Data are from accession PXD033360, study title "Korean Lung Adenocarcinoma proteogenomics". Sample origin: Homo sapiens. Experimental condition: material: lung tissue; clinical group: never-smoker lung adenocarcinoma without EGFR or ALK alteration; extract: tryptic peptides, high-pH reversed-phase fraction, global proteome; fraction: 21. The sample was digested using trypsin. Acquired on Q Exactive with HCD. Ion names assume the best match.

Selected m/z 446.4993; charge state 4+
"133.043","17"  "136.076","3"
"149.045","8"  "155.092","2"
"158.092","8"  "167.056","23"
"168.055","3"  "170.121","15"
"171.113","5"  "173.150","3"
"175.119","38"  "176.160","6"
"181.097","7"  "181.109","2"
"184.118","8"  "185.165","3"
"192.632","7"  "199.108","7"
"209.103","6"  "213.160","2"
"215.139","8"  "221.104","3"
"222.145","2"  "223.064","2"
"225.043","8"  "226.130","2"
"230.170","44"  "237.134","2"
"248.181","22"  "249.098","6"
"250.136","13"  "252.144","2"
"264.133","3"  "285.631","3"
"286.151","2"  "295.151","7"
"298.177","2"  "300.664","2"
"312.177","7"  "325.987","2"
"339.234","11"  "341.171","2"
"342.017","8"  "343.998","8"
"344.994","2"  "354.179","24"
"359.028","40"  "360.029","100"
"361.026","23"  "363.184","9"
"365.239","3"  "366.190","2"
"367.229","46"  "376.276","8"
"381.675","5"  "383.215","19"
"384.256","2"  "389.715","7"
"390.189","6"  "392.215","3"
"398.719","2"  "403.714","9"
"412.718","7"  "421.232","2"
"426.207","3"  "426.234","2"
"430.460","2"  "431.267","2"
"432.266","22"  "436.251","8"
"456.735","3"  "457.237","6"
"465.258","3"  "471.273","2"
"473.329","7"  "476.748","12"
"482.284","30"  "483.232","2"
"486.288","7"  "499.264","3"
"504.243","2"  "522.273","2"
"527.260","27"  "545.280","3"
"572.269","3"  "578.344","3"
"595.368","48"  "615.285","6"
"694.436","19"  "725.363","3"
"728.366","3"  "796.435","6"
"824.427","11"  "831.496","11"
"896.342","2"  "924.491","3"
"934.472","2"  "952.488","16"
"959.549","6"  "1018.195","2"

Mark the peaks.
133.043 [immonium C(cam)], 158.092 [y1-NH3+], 171.113 [int(VA)], 175.119 [y1+], 181.097 [int(PT-H2O)], 181.109 [int(AH-CO)], 184.118 [b1++], 185.165 [int(VL-CO)], 199.108 [int(PT)], 209.103 [int(AH)], 213.160 [int(VL)], 230.170 [whole tag], 237.134 [int(HV)], 264.133 [b2++], 295.151 [y2-NH3+], 298.177 [int(PTV)], 312.177 [y2+], 339.234 [a1+], 354.179 [b4-H2O++], 363.184 [b4++], 366.190 [y3-NH3+], 367.229 [b1+], 383.215 [y3+], 403.714 [b5-H2O++], 412.718 [b5++], 426.234 [int(PTVQ)], 465.258 [y4-NH3+], 476.748 [b6++], 482.284 [y4+], 499.264 [a2+], 527.260 [b2+], 545.280 [b7++], 578.344 [y5-NH3+], 595.368 [y5+], 694.436 [y6+], 725.363 [b4+], 796.435 [a5+], 824.427 [b5+], 831.496 [y7+], 924.491 [a6+], 934.472 [b6-H2O+], 952.488 [b6+], 959.549 [y8+]

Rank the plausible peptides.
(+229.16)-HC(+57.02)PTVQHVLVAHR
Match confidence: 99%

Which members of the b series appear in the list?
b1, b2, b4, b5, b6 and b7.

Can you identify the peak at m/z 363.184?
The peak at m/z 363.184 is the ion b4++, which here means the first 4 residues (HCPT), charge 2+.

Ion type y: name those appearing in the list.
y1, y2, y3, y4, y5, y6, y7 and y8.